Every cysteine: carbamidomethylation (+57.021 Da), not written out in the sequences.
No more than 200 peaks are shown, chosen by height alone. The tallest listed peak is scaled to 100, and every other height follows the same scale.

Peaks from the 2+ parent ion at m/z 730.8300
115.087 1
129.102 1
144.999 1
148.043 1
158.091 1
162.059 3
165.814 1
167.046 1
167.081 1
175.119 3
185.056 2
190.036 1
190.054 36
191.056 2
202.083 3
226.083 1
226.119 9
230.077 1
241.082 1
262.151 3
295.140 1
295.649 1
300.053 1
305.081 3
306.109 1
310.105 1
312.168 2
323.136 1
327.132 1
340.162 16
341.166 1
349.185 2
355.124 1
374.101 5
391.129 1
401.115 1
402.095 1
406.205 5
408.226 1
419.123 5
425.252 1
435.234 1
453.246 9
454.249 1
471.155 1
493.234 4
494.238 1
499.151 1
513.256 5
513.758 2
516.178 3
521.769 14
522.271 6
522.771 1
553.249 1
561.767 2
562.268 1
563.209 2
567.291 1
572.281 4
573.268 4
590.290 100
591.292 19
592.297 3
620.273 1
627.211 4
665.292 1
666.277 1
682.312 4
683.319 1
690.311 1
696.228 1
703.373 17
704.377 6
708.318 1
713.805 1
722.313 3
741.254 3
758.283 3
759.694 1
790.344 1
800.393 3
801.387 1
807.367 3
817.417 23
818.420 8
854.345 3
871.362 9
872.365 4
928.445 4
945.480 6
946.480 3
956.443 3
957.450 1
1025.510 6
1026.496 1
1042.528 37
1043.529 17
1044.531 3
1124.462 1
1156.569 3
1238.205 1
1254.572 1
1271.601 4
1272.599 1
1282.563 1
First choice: [Acetyl]-M[Oxidation]DNPQNLPSGSSR
Chance of being right: 90%
PTMs: acetylation on the N-terminus and oxidation on M1
Molecular formula: C57H93N19O24S
Precursor error: +6.4 ppm
Intensity explained: 89%
Bond coverage: 12 of 12
Source protein: Pleckstrin homology domain-containing family A member 1 (PLEKHA1, Q9HB21)
Residues: 43-55
Precursor neutral mass: 1459.645 Da
Order not shown by the fragments: none
Assignments: 590.290 (y6) | 1042.528 (y10) | 190.054 (b1) | 817.417 (y8) | 591.292 (y6 isotope) | 703.373 (y7) | 1043.529 (y10 isotope) | 340.162 (internal NPQ) | 521.769 (y10 2+) | 871.362 (b7) | 226.119 (internal PQ) | 453.246 (internal PQNL) | 818.420 (y8 isotope) | 522.271 (y10 2+ isotope) | 1025.510 (y10-NH3) | 704.377 (y7 isotope) | 945.480 (y9) | 513.256 (y10-NH3 2+) | 419.123 (b3) | 406.205 (y4) | 493.234 (y5) | 627.211 (b5-NH3) | 1271.601 (y12) | 573.268 (y6-NH3) | 572.281 (y6-H2O) | 928.445 (y9-NH3) | 872.365 (b7 isotope) | 202.083 (internal DN-CO) | 807.367 (b7-CH4SO) | 262.151 (y2) | 741.254 (b6-NH3) | 516.178 (b4) | 305.081 (b2) | 1044.531 (y10 2nd isotope) | 800.393 (y8-NH3) | 175.119 (y1) | 1156.569 (y11) | 722.313 (parent-NH3 2+) | 592.297 (y6 2nd isotope) | 162.059 (a1) | 758.283 (b6) | 946.480 (y9 isotope) | 191.056 (b1 isotope) | 349.185 (y3) | 513.758 (y10-NH3 2+ isotope) | 230.077 (internal DN) | 401.115 (b3-H2O) | 391.129 (a3) | 1254.572 (y12-NH3) | 327.132 (internal DNP) | 494.238 (y5 isotope) | 355.124 (b3-CH4SO) | 402.095 (b3-NH3) | 454.249 (internal PQNL isotope) | 1272.599 (y12 isotope) | 341.166 (internal NPQ isotope) | 241.082 (b2-CH4SO) | 499.151 (b4-NH3) | 522.771 (y10 2+ 2nd isotope) | 295.649 (y6 2+) | 158.091 (y1-NH3)

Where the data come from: The sample comes from Homo sapiens. Fragmented by HCD.